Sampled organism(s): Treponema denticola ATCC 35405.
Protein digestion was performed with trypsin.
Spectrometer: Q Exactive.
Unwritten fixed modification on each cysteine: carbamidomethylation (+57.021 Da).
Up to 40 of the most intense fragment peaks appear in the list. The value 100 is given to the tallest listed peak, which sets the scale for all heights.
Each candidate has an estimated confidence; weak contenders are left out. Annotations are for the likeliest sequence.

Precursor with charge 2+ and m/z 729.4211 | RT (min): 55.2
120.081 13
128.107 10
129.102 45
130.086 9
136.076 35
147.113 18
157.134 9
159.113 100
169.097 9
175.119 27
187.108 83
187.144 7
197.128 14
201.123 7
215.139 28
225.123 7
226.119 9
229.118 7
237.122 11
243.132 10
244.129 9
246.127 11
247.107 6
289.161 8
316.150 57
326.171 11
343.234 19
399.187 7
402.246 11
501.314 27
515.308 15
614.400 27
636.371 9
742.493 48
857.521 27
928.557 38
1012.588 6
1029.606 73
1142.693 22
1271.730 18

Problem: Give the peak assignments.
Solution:
- y1 +R, 175.12
- y2 +N, 289.16
- y3 +I, 402.25
- y4 +V, 501.31
- y5 +I, 614.40
- y6 +K, 742.49
- y7 +D, 857.52
- y8 +A, 928.56
- y9 +T, 1029.61
- y9^2, 515.31
- y10 +I, 1142.69
- y11 +E, 1271.73
- y11^2, 636.37
- b2 +SV, 187.11
- b3 +E, 316.15
- y9-NH3, 1012.59
- b2-H2O, 169.10
- a2, 159.11
- internal-IT-CO, 187.14
- internal-IT-H2O, 197.13
- internal-VE-CO, 201.12
- internal-IT, 215.14
- internal-EI-H2O, 225.12
- internal-VE, 229.12
- internal-EI, 243.13
- internal-DK, 244.13

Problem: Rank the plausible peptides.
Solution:
1) SVEITADKIVINR (confident, 99%)

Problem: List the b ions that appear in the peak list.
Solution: b2 and b3.